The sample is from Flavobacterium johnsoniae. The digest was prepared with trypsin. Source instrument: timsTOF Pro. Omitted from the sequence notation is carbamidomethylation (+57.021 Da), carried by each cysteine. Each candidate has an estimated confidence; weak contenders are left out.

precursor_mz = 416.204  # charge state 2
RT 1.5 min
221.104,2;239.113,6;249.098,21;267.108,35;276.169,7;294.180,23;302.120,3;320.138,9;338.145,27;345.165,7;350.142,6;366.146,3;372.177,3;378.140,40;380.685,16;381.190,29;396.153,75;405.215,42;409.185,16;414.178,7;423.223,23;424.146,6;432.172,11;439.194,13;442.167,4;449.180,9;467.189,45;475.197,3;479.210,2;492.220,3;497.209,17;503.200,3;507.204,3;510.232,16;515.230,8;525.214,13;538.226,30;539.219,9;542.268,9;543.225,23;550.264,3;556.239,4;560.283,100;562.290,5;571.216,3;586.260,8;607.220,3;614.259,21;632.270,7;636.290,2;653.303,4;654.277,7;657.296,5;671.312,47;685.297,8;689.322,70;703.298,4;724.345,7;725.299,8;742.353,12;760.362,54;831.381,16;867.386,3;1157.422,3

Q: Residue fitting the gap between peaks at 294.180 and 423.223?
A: The two peaks differ by 129.043; this matches glutamate (E), residue mass 129.043.

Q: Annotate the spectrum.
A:
- y2 +FK, 294.180
- y3 +E, 423.223
- y4 +H, 560.283
- y5 +E, 689.322
- y5++, 345.165
- y6 +A, 760.362
- y6++, 380.685
- b4, 409.185
- b5 +E, 538.226
- b6 +F, 685.297
- y2-H2O, 276.169
- y3-H2O, 405.215
- y4-H2O, 542.268
- y5-H2O, 671.312
- y6-H2O, 742.353
- y6-NH3++, 372.177
- a4, 381.190
- a5, 510.232
- a6, 657.296
- int(EH-CO), 239.113
- int(EH-H2O), 249.098
- int(EH), 267.108
- int(AEH-H2O), 320.138
- int(AEH), 338.145
- int(EHE-H2O), 378.140
- int(EHE), 396.153
- int(HEF), 414.178
- int(AEHE), 467.189

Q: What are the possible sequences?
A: AAEHEFK
How sure: near certain, 99%
Close rivals: nothing close

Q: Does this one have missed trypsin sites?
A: None present.

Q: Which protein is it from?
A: Lipoprotein (SAMN05444388_11834, A0A1M5VLB3), residues 257 to 263.